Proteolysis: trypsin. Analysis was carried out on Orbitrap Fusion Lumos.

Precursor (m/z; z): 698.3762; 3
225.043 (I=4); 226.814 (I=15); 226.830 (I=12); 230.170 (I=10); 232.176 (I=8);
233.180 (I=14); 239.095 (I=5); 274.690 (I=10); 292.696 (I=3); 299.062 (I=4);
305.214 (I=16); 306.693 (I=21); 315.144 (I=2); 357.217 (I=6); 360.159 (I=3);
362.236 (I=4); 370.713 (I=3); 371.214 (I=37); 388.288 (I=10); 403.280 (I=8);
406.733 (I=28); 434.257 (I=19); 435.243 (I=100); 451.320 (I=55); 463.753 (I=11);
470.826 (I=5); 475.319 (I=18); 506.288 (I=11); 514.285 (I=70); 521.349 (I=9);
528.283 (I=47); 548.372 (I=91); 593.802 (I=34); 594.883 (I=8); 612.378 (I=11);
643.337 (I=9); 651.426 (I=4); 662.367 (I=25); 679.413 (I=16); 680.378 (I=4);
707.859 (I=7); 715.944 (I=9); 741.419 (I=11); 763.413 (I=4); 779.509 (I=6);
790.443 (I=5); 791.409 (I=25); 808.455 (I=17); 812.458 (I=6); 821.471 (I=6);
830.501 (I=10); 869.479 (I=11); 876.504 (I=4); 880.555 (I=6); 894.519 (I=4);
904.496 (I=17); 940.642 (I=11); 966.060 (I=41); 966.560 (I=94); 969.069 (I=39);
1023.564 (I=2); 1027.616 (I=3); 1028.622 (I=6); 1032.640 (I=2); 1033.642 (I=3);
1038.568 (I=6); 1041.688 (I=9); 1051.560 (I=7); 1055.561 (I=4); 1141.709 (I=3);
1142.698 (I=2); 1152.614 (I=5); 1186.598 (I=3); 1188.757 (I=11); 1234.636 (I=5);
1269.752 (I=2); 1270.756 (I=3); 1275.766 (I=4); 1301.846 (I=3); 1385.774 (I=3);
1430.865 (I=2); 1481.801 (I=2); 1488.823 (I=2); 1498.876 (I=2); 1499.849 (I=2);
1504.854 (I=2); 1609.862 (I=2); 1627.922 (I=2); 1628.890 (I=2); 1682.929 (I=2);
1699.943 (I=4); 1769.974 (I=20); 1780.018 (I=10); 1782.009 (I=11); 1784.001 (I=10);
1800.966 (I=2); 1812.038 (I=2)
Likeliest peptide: [TMTpro]-GLHEAGWMVEMPK[TMTpro]
Conf.: 99%
Calculated mass: 2092.1095 Da
Intensity explained: 45%
Assignments: {"435.243": "b6²⁺", "548.372": "y2", "451.320": "y1", "528.283": "b7²⁺", "371.214": "b4²⁺", "593.802": "b8²⁺", "406.733": "b5²⁺", "306.693": "b3²⁺", "475.319": "b2", "808.455": "y4", "305.214": "cleaved tag", "679.413": "y3", "869.479": "b6", "612.378": "b3", "741.419": "b4", "274.690": "y2²⁺", "643.337": "b9²⁺", "707.859": "b10²⁺", "812.458": "b5", "1038.568": "y6", "790.443": "y4-H2O", "1055.561": "b7", "362.236": "b1", "1186.598": "b8", "360.159": "int MVE", "315.144": "int AGW"}
Likely also present: [TMTpro]-EIDEIFTGK[TMTpro]K[TMTpro], charge 3, m/z 698.09; its peaks: b3 662.367, b4 791.409, b5 904.496, y3 940.642, y4 1041.688, b6 1051.560, b7 1152.614, y5 1188.757, y6 1301.846